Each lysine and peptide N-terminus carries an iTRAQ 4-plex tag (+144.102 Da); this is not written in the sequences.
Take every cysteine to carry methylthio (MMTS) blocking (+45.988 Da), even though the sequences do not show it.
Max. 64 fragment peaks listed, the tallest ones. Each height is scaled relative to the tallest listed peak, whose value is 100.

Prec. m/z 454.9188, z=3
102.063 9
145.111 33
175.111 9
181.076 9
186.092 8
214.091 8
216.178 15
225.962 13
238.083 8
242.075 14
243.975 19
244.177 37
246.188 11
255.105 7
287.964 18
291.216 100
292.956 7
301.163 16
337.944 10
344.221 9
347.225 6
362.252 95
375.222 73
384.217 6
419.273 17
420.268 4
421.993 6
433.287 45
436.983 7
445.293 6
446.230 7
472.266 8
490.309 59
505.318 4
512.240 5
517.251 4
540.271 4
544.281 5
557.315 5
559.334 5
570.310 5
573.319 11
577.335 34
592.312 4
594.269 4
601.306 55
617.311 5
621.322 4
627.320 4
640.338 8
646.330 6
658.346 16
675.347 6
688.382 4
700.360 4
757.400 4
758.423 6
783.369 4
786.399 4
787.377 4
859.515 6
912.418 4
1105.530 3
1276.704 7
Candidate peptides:
1) VMPEGQSGAAK, fairly confident
Error: +9.5 ppm
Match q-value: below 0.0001
Protein's organism: Acidithiobacillus ferrooxidans
Neutral mass: 1361.735 Da
What each peak is: 244.177 = b1, 291.216 = y1, 347.225 = a2, 362.252 = y2, 375.222 = b2, 433.287 = y3, 446.230 = y8(2+), 472.266 = b3, 490.309 = y4, 559.334 = y5-18, 573.319 = a4, 577.335 = y5, 601.306 = b4, 658.346 = b5, 688.382 = y6-17, 786.399 = b6

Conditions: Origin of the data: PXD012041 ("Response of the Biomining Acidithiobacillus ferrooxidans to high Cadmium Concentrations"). Biological source: Acidithiobacillus ferrooxidans ATCC 53993. Conditions of this sample: strain: ATCC 53993; material: cells; itraq mix: control (114), adapted to 100 mM CdSO4 (115), 60 min shock in 75 mM CdSO4 (116). Proteolysis was carried out with trypsin. Measured on TripleTOF 5600.